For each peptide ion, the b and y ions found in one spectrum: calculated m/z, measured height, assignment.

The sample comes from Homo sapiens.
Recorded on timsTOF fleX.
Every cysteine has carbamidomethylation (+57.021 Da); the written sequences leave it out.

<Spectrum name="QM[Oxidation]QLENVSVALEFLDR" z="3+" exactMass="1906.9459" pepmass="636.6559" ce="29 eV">
<Mz>403.230 404.160 550.298 646.286 679.341 760.329 792.425 859.398 863.462 946.430 962.531 1049.563 1116.535</Mz>
<height>0.48 0.71 0.55 0.68 0.53 1.00 0.53 0.76 0.10 0.40 0.48 0.23 0.10</height>
<assignment>"y3" "b3" "y4" "b5" "y5" "b6" "y6" "b7" "y7" "b8" "y8" "y9" "b10"</assignment>
</Spectrum>

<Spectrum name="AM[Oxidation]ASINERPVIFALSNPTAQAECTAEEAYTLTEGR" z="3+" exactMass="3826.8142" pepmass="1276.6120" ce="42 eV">
<Mz>462.231 575.315 676.362 839.426 910.463 1000.517 1039.505 1049.473 1100.065 1168.548 1239.585 1459.687</Mz>
<height>0.25 0.58 1.00 0.75 0.27 0.89 0.58 0.55 0.68 0.28 0.32 0.21</height>
<assignment>"y4" "y5" "y6" "y7" "y8" "b19(2+)" "y9" "y19(2+)" "b21(2+)" "y10" "y11" "b27(2+)"</assignment>
</Spectrum>

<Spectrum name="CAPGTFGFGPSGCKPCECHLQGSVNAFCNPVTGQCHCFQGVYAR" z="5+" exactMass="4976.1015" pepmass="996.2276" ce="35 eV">
<Mz>569.267 634.265 838.355 841.880 1296.514</Mz>
<height>0.19 0.64 0.64 1.00 0.58</height>
<assignment>"y9(2+)" "b6" "b8" "y14(2+)" "b13"</assignment>
</Spectrum>

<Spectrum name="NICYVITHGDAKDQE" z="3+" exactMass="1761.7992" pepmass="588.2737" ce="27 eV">
<Mz>450.196 519.241 551.228 557.262 590.278 606.796 650.297 688.328 762.326 768.343 899.385 1000.433</Mz>
<height>0.85 0.58 0.38 0.20 0.60 0.83 0.43 0.74 0.87 1.00 0.56 0.45</height>
<assignment>"y8(2+)" "y4" "b4" "y10(2+)" "y5" "y11(2+)" "b5" "y12(2+)" "y7" "y13(2+)" "y8" "y9"</assignment>
</Spectrum>

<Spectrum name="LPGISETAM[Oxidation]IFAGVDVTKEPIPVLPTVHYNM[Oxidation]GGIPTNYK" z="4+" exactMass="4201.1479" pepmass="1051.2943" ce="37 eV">
<Mz>597.324 622.320 792.425 988.506 996.482 1178.604 1247.634 1403.724</Mz>
<height>0.12 1.00 0.33 0.86 0.76 0.60 0.49 0.40</height>
<assignment>"b6" "y5" "y7" "b19(2+)" "y9" "y21(2+)" "b12" "b14"</assignment>
</Spectrum>

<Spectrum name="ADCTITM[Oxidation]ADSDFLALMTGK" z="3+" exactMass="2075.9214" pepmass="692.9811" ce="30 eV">
<Mz>448.150 549.307 620.344 662.281 708.331 733.428 758.855 815.397 880.496 1082.555 1197.440 1197.582</Mz>
<height>0.58 0.15 0.76 1.00 0.48 0.73 0.98 0.64 0.68 0.71 0.48 0.94</height>
<assignment>"b4" "y5" "y6" "b6" "y13(2+)" "y7" "y14(2+)" "y15(2+)" "y8" "y10" "b11" "y11"</assignment>
</Spectrum>

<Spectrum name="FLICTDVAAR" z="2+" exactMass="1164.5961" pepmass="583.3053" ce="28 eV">
<Mz>246.156 261.160 416.262 531.289 534.274 632.336 750.349 792.367 905.451 1018.535</Mz>
<height>0.36 0.14 0.48 0.50 0.27 0.39 0.22 0.72 1.00 0.46</height>
<assignment>"y2" "b2" "y4" "y5" "b4" "y6" "b6" "y7" "y8" "y9"</assignment>
</Spectrum>

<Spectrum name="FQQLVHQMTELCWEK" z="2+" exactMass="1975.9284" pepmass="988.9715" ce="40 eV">
<Mz>616.345 622.265 735.349 753.404 881.463 965.440 1096.480 1361.598</Mz>
<height>0.75 0.77 1.00 0.73 0.16 0.48 0.73 0.84</height>
<assignment>"b5" "y4" "y5" "b6" "b7" "y7" "y8" "y10"</assignment>
</Spectrum>

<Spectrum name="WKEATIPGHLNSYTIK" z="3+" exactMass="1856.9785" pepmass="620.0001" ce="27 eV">
<Mz>510.767 565.304 567.309 621.846 672.370 707.888 725.383 772.409 836.457 838.467 856.444 975.526 1032.547 1129.600</Mz>
<height>1.00 0.70 0.95 0.65 0.75 0.98 0.49 0.59 0.53 0.28 0.51 0.25 0.42 0.27</height>
<assignment>"b9(2+)" "y10(2+)" "b10(2+)" "y11(2+)" "y12(2+)" "y13(2+)" "y6" "y14(2+)" "y15(2+)" "y7" "b15(2+)" "y8" "y9" "y10"</assignment>
</Spectrum>

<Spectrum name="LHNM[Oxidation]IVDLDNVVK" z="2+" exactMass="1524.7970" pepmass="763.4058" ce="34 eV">
<Mz>251.150 512.229 625.313 687.404 724.381 952.492 1014.583 1181.562 1275.661</Mz>
<height>0.87 0.82 0.92 0.81 0.73 1.00 0.97 0.69 0.66</height>
<assignment>"b2" "b4" "b5" "y6" "b6" "b8" "y9" "b10" "y11"</assignment>
</Spectrum>

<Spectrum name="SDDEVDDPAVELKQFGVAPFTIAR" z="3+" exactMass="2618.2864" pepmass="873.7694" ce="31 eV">
<Mz>318.093 447.136 539.806 546.204 661.231 667.883 704.409 771.352 775.446 776.258 788.946 844.886 873.311 873.397 873.999 874.515 922.525 922.931 931.536 944.348 958.450 980.039 1037.552 1043.416 1078.604 1087.086 1151.608 1172.459 1206.663</Mz>
<height>1.00 0.38 0.68 0.55 0.56 0.52 0.77 0.81 0.21 0.30 0.83 0.10 0.62 0.80 0.59 0.19 0.79 0.62 0.62 0.52 0.79 0.09 0.73 0.39 0.10 0.30 0.46 0.48 0.35</height>
<assignment>"b3" "b4" "y10(2+)" "b5" "b6" "y12(2+)" "y6" "b14(2+)" "y7" "b7" "y14(2+)" "b15(2+)" "b8" "b16(2+)" "y16(2+)" "y8" "y17(2+)" "b17(2+)" "y9" "b9" "b18(2+)" "y18(2+)" "y19(2+)" "b10" "y10" "y20(2+)" "y21(2+)" "b11" "y11"</assignment>
</Spectrum>

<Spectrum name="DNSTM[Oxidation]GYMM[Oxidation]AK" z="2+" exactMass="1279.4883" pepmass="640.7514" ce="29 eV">
<Mz>418.157 496.226 659.289 716.311 863.346 964.394 1051.426</Mz>
<height>0.18 1.00 0.18 0.77 0.82 0.96 0.86</height>
<assignment>"b4" "y4" "y5" "y6" "y7" "y8" "y9"</assignment>
</Spectrum>

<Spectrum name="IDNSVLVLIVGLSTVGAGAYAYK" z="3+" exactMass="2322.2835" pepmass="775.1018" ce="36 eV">
<Mz>310.176 343.161 381.213 430.193 450.235 529.262 544.275 544.277 615.314 629.327 642.346 672.335 678.862 735.404 741.414 743.372 791.946 800.394 841.480 854.498 898.022 899.462 967.582 1000.510 1066.651 1087.542 1123.672 1200.626 1236.756 1257.647 1356.716 1469.800</Mz>
<height>0.37 0.37 0.23 0.16 0.29 0.32 0.33 0.32 0.17 0.21 0.08 0.20 0.11 0.33 0.62 0.36 0.29 1.00 0.20 0.41 0.28 0.70 0.31 0.56 0.22 0.44 0.28 0.13 0.25 0.35 0.12 0.03</height>
<assignment>"y2" "b3" "y3" "b4" "y9(2+)" "b5" "y11(2+)" "y4" "y5" "y13(2+)" "b6" "y6" "y14(2+)" "y15(2+)" "b7" "y7" "y16(2+)" "y8" "y17(2+)" "b8" "y18(2+)" "y9" "b9" "y10" "b10" "y11" "b11" "y12" "b12" "y13" "y14" "y15"</assignment>
</Spectrum>

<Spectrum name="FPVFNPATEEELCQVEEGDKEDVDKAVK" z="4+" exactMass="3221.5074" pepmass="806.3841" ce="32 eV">
<Mz>387.721 491.265 516.290 560.340 602.314 605.308 659.409 666.836 731.357 773.398 774.436 780.891 844.921 874.446 924.936 981.478 1003.488 1031.573 1045.999 1110.521 1132.531 1175.042 1225.566 1261.573 1374.658 1688.834</Mz>
<height>0.20 0.26 0.30 0.46 0.73 0.46 0.40 0.52 0.90 1.00 0.57 0.62 0.49 0.55 0.60 0.15 0.15 0.26 0.27 0.30 0.36 0.42 0.50 0.08 0.16 0.07</height>
<assignment>"y7(2+)" "b4" "y9(2+)" "y5" "y11(2+)" "b5" "y6" "y12(2+)" "y13(2+)" "b7" "y7" "y14(2+)" "y15(2+)" "b8" "y16(2+)" "y17(2+)" "b9" "y9" "y18(2+)" "y19(2+)" "b10" "y20(2+)" "y21(2+)" "b11" "b12" "y15"</assignment>
</Spectrum>